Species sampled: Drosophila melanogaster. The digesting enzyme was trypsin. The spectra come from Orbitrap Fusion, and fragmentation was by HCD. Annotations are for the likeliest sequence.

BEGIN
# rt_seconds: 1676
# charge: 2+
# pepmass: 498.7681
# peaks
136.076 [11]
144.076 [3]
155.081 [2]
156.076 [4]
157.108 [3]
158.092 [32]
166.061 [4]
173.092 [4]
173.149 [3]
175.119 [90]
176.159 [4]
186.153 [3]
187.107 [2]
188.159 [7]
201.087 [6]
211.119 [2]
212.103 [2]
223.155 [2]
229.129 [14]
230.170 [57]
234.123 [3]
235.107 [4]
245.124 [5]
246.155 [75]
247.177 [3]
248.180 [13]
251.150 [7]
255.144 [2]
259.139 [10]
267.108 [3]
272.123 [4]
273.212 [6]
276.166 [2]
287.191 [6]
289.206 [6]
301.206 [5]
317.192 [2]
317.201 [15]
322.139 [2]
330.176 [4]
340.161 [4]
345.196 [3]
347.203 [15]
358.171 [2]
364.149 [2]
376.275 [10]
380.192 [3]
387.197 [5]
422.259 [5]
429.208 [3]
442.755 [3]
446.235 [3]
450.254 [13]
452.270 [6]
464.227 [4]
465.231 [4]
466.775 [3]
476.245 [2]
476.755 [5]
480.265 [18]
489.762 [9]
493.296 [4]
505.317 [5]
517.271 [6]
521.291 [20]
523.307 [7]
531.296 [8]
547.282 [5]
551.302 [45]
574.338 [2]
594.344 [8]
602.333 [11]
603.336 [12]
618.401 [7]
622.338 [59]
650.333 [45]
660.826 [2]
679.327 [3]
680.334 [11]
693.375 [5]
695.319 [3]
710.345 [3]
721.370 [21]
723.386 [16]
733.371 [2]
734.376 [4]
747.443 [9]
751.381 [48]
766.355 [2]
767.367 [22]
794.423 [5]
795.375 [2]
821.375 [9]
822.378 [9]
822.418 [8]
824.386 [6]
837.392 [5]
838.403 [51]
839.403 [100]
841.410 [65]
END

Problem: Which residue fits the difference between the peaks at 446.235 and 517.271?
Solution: It works out to 71.036, which fits alanine (A) (residue mass 71.037).

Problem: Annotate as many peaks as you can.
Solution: 175.12 is y1; 246.16 is y2; 446.24 is y4; 517.27 is y5; 259.14 is y5++; 680.33 is y6; 317.20 is b1; 480.27 is b2; 551.30 is b3; 622.34 is b4; 751.38 is b5; 822.42 is b6; 157.11 is y1-H2O; 158.09 is y1-NH3; 229.13 is y2-NH3; 358.17 is y3-NH3; 429.21 is y4-NH3; 733.37 is b5-H2O; 289.21 is a1; 452.27 is a2; 523.31 is a3; 594.34 is a4; 723.39 is a5; 794.42 is a6; 489.76 is precursor-H2O++; 272.12 is internal AAE; 136.08 is imm. Y; 230.17 is intact tag

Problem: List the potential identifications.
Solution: [+229.1629]-SYAAEAR (very high, 99%)

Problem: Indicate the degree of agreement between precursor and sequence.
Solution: With a calculated m/z of 498.7692, the error comes to -2.3 ppm.

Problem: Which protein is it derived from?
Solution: LD47550p (Dmel\CG1671, Q7JQT9), residues 9 to 15.

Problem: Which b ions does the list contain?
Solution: b1, b2, b3, b4, b5 and b6.

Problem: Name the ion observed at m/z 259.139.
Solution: Identity of m/z 259.139: y5++ - the last 5 residues (AAEAR), charge 2+.